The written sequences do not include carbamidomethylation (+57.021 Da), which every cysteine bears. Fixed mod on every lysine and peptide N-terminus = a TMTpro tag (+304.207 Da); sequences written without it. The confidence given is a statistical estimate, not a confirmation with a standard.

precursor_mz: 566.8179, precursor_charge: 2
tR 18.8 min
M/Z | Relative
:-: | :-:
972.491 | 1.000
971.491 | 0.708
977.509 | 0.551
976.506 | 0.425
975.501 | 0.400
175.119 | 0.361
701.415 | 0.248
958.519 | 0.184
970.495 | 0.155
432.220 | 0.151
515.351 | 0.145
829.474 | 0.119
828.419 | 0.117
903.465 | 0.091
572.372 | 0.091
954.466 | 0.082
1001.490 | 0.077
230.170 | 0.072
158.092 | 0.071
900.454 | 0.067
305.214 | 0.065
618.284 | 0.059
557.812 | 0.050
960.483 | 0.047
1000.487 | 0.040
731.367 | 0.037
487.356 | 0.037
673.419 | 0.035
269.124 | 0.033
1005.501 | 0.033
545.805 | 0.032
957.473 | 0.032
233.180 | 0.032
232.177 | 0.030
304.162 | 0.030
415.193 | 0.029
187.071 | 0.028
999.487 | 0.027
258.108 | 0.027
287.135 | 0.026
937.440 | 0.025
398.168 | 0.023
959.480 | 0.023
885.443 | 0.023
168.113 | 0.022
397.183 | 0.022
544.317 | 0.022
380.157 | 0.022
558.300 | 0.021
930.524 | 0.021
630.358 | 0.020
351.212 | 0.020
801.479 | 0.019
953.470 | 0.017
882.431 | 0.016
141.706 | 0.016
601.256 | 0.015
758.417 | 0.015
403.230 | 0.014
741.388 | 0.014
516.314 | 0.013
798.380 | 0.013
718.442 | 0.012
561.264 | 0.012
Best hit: PLGEQER, 0.99
Modified residues: only the fixed ones; Elemental formula: C42[13C]7H82N12[15N]2O16; Calculated mass: 1131.6209 Da; Intensity explained: 29%; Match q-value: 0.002; Protein match: Thimet oligopeptidase (Thop1, Q8C1A5); Protein positions: 304-310; Species: Mus musculus; Stretches of unproven order: none
Fragment matches:
* 158.092 = y1-NH3
* 175.119 = y1
* 287.135 = y2-NH3
* 304.162 = y2
* 305.214 = intact tag
* 415.193 = y3-NH3
* 432.220 = y3
* 487.356 = a2
* 515.351 = b2
* 557.812 = precursor-H2O²⁺
* 558.300 = precursor-NH3²⁺
* 561.264 = y4
* 572.372 = b3
* 601.256 = y5-NH3
* 618.284 = y5
* 673.419 = a4
* 701.415 = b4
* 731.367 = y6
* 801.479 = a5
* 829.474 = b5
* 930.524 = a6
* 958.519 = b6

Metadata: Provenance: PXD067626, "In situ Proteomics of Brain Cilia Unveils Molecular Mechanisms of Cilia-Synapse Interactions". Sample source (organism): Mus musculus. Sample details: extract: streptavidin-enriched biotinylated proteins; fraction: fraction 1. Digestion was done with trypsin. Dissociation method: HCD.